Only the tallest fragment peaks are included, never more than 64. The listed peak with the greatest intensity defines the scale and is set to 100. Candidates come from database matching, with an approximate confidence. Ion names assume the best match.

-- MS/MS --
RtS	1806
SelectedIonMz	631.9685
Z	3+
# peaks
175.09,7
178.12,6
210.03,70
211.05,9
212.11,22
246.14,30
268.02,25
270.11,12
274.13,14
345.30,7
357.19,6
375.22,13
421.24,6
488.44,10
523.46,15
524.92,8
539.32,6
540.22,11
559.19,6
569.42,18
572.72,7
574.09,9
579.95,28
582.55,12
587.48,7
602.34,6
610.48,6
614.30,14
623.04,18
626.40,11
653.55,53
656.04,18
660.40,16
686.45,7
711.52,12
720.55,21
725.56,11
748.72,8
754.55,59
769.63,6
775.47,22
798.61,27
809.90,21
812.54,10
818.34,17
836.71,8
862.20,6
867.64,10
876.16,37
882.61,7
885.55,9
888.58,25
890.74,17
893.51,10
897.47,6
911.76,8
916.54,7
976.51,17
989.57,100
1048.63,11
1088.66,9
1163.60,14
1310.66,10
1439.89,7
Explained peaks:
| m/z | ion |
|---|---|
| 175.09 | y1 +R |
| 274.13 | y2 +V |
| 345.30 | y3 +A |
| 539.32 | y4 +H[Carbamidomethyl] |
| 270.11 | y4^2 |
| 725.56 | y6 +SV |
| 885.55 | y7 +C[Carbamidomethyl] |
| 1048.63 | y8 +Y |
| 524.92 | y8^2 |
| 1163.60 | y9 +D |
| 582.55 | y9^2 |
| 1310.66 | y10 +F |
| 656.04 | y10^2 |
| 720.55 | y11^2 +E |
| 798.61 | y13^2 +GV |
| 890.74 | y15^2 +GQ |
| 775.47 | b13^2 |
| 711.52 | y11-H2O^2 |
Assignment: IGQGVEFDYC[Carbamidomethyl]SVH[Carbamidomethyl]AVR 90%
Monoisotopic mass: 1892.8839 Da
Intensity explained: 23%
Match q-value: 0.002
Order not shown by the fragments: G2-Q3, G4-V5, S11-V12

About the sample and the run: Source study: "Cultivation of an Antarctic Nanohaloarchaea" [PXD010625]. Protease: trypsin. The mass spectrometer was Orbitrap Fusion Lumos. MS2 resolution: low (0.5 m/z tolerance).